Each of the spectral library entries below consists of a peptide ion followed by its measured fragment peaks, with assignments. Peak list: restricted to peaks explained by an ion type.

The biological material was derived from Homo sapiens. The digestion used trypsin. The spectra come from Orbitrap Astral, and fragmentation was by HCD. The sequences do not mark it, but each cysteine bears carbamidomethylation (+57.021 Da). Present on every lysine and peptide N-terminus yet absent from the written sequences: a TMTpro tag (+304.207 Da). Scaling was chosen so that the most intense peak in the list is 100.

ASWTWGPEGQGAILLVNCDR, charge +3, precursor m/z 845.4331
1. 155.082; 57.8 [int. GP]
2. 158.093; 12.0 [y1-NH3]
3. 159.092; 72.1 [imm. W]
4. 175.118; 100.0 [y1]
5. 186.087; 13.5 [int. GQ]
6. 199.180; 11.2 [int. IL-CO]
7. 227.103; 37.6 [int. PE]
8. 227.175; 25.8 [int. IL]
9. 242.149; 16.2 [int. GAI]
10. 243.107; 12.3 [int. GQG]
11. 284.124; 53.7 [int. GPE]
12. 348.259; 14.1 [a1]
13. 355.233; 13.0 [int. GAIL]
14. 376.250; 57.1 [b1]
15. 412.182; 25.1 [int. PEGQ]
16. 463.282; 60.9 [b2]
17. 469.203; 30.2 [int. PEGQG]
18. 547.193; 11.4 [y4-NH3]
19. 564.219; 54.3 [y4]
20. 621.368; 51.0 [a3]
21. 631.349; 19.0 [b3-H2O]
22. 649.362; 39.4 [b3]
23. 663.286; 77.7 [y5]
24. 732.396; 58.5 [b4-H2O]
25. 750.406; 81.0 [b4]
26. 776.369; 76.8 [y6]
27. 872.424; 12.0 [y7-NH3]
28. 889.456; 99.3 [y7]
29. 908.493; 28.6 [a5]
30. 909.500; 29.3 [a5 13C]
31. 918.475; 19.5 [b5-H2O]
32. 936.492; 22.5 [b5]
33. 975.507; 11.4 [b6-H2O]
34. 993.510; 21.4 [b6]
35. 994.506; 25.0 [b6 13C]
36. 1002.550; 42.6 [y8]
37. 1130.609; 14.8 [y10]
38. 1315.678; 12.5 [y12]
39. 1316.690; 17.9 [y12 13C]
Assignment confidence: 0.99

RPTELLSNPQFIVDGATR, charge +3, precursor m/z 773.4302
1. 112.087; 5.3 [imm. R-NH3]
2. 120.081; 6.6 [imm. F]
3. 158.092; 7.9 [y1-NH3]
4. 175.118; 12.0 [y1]
5. 198.123; 11.4 [int. PQ-CO]
6. 226.118; 20.9 [int. PQ]
7. 259.139; 10.8 [y2-NH3]
8. 276.165; 4.3 [y2]
9. 305.214; 6.2 [cleaved tag]
10. 373.188; 11.2 [int. PQF]
11. 394.737; 15.8 [b4(2+)]
12. 404.225; 100.0 [y4]
13. 441.235; 4.3 [int. PTEL]
14. 451.274; 7.3 [b5(2+)]
15. 461.318; 4.3 [b1]
16. 502.225; 3.7 [y5-NH3]
17. 507.815; 11.4 [b6(2+)]
18. 519.251; 14.4 [y5]
19. 542.329; 11.3 [b7-H2O(2+)]
20. 542.819; 4.5 [b7-NH3(2+)]
21. 552.294; 5.9 [y10(2+)]
22. 599.342; 5.0 [b8-H2O(2+)]
23. 608.353; 31.6 [b8(2+)]
24. 618.318; 22.5 [y6]
25. 711.906; 4.1 [b10-H2O(2+)]
26. 712.397; 5.2 [b10-NH3(2+)]
27. 720.908; 13.0 [b10(2+)]
28. 721.407; 14.0 [b10(2+) 13C]
29. 731.405; 20.9 [y7]
30. 767.754; 10.3 [precursor-NH3(3+)]
31. 771.430; 6.5 [b4-NH3]
32. 794.443; 4.1 [b11(2+)]
33. 878.476; 40.0 [y8]
34. 989.502; 10.9 [y9-NH3]
35. 1006.529; 10.5 [y9]
36. 1073.666; 6.1 [a7]
37. 1101.657; 5.7 [b7]
38. 1102.667; 7.1 [b7 13C]
39. 1103.583; 23.8 [y10]
40. 1187.708; 6.3 [a8]
41. 1215.698; 35.8 [b8]
42. 1217.632; 6.8 [y11]
Assignment confidence: 0.99